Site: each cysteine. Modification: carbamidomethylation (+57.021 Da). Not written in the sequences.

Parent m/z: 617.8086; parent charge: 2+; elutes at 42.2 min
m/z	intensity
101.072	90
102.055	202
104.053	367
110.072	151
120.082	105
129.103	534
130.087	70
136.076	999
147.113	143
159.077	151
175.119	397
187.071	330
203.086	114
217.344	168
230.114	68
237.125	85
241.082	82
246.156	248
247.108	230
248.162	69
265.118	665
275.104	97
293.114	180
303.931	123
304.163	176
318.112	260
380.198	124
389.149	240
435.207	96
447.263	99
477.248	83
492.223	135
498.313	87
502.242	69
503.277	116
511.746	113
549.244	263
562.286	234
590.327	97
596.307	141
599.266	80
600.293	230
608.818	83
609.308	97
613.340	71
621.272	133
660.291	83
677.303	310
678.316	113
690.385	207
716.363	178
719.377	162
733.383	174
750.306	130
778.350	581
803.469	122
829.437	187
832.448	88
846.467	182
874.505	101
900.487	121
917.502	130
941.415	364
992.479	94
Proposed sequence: GEMAIK[Carbamyl]DAQTK, probable, 90%
Modified residues: carbamylation on K6 | Chemical formula: C50H87N15O19S | Precursor mass error: +0.3 ppm | Share of listed intensity explained: 32% | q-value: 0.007 | Neutral mass: 1233.603 Da | Order not shown by the fragments: G1-E2, A8-Q9
Peaks accounted for:
* 129.103 = y1-H2O
* 104.053 = Imm-M
* 187.071 = b2
* 318.112 = b3
* 389.149 = b4
* 562.286 = y5
* 102.055 = Imm-E
* 829.437 = y7-NH3
* 846.467 = y7
* 716.363 = y6-NH3
* 733.383 = y6
* 159.077 = a2
* 147.113 = y1
* 917.502 = y8
* 900.487 = y8-NH3
* 447.263 = y4
* 101.072 = Imm-Q
* 130.087 = y1-NH3
* 248.162 = y2
* 502.242 = b5

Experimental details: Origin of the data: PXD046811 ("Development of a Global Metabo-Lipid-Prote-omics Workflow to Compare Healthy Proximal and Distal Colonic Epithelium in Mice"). Species of origin: Mus musculus. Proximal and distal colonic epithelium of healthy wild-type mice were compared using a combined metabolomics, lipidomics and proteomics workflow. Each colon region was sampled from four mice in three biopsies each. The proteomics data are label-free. Sample details: genotype: wild type; health: healthy. Peptides were produced with trypsin as the protease. Setup: Q Exactive HF-X, HCD.